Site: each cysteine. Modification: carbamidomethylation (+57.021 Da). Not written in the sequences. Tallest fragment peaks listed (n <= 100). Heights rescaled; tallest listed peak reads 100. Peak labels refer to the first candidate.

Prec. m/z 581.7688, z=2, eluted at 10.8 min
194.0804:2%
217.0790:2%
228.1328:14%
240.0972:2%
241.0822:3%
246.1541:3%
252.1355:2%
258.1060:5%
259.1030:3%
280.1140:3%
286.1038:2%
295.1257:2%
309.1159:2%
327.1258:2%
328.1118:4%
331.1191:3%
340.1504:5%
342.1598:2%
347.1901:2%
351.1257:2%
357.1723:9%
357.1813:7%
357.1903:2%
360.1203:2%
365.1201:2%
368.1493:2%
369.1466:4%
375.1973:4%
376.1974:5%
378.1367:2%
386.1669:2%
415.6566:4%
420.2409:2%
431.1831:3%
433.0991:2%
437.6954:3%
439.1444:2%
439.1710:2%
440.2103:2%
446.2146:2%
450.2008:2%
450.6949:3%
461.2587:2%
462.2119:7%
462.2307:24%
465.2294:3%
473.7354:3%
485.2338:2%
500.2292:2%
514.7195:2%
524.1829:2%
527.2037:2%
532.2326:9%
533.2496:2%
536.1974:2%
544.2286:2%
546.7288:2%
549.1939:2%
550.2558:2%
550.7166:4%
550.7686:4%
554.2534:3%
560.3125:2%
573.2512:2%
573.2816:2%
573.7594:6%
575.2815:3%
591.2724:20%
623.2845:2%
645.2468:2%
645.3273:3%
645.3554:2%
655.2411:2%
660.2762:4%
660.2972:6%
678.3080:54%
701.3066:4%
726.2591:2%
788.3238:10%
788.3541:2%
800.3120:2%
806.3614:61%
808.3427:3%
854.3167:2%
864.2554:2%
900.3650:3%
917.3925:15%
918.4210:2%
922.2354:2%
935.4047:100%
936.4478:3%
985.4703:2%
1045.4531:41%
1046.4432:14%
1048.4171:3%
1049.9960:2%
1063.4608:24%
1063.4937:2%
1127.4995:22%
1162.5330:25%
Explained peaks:
246.1541 → y2
375.1973 → y3
462.2307 → y4
591.2724 → y5
678.3080 → y6
806.3614 → y7
935.4047 → y8
1063.4608 → y9
532.2326 → y9(2+)
228.1328 → b2
357.1813 → b3
485.2338 → b4
701.3066 → b6
788.3541 → b7
917.3925 → b8
357.1903 → y3-H2O
660.2972 → y6-H2O
1045.4531 → y9-H2O
1046.4432 → y9-NH3
340.1504 → b3-NH3
554.2534 → b5-H2O
900.3650 → b8-NH3
573.2512 → precursor-NH3(2+)
1162.5330 → precursor
217.0790 → int(SE)
240.0972 → int(QE-H2O)
258.1060 → int(QE)
386.1669 → int(QEQ)
Best match: VQEQSESEAR
How sure: 99%
PTMs: none | Elemental formula: C45H75N15O21 | Error: -2.7 ppm | Share of listed intensity explained: 68% | Cleavages seen: 8 of 9 | From protein: Energy-dependent translational throttle protein EttA (ettA, A0A0H3CA59) | Position in protein: 254-263 | Neutral mass: 1161.523 Da | Specificity: one end was not made by the enzyme

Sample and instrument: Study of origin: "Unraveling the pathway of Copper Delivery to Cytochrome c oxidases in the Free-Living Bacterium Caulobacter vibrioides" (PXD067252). The sample derives from Caulobacter vibrioides NA1000. Conditions of this sample: strain: NA1000; material: whole cells. Peptides were generated by digestion with trypsin. Acquisition instrument: timsTOF Pro.